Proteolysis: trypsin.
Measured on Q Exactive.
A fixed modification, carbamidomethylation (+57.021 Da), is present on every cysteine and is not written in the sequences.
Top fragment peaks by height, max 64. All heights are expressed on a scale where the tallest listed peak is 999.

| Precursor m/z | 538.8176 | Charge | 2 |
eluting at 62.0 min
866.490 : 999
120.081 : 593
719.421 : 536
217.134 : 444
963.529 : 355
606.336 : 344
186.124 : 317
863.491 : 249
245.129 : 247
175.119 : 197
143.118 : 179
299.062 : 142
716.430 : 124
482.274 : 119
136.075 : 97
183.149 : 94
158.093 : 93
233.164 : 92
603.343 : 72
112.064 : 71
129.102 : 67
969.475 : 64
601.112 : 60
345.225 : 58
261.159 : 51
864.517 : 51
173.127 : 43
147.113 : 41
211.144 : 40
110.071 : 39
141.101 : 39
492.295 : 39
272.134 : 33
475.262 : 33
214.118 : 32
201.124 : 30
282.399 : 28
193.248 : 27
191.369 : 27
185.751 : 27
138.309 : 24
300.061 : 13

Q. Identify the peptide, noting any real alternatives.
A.
#1 IPFINFGIR - 99%

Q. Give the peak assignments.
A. 175.119 (y1), 345.225 (y3), 492.295 (y4), 606.336 (y5), 719.421 (y6), 866.490 (y7), 482.274 (y8++), 211.144 (b2), 158.093 (y1-NH3), 475.262 (y4-NH3), 183.149 (a2), 217.134 (internal-PF-CO), 233.164 (internal-FI-CO), 245.129 (internal-PF), 261.159 (internal-FI), 120.081 (immonium F)

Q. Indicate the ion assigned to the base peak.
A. The peak at m/z 866.490 comes from y7, that is, the last 7 residues (FINFGIR), charge 1+.

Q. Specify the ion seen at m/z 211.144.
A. m/z 211.144, ion b2, the first 2 residues (IP), charge 1+.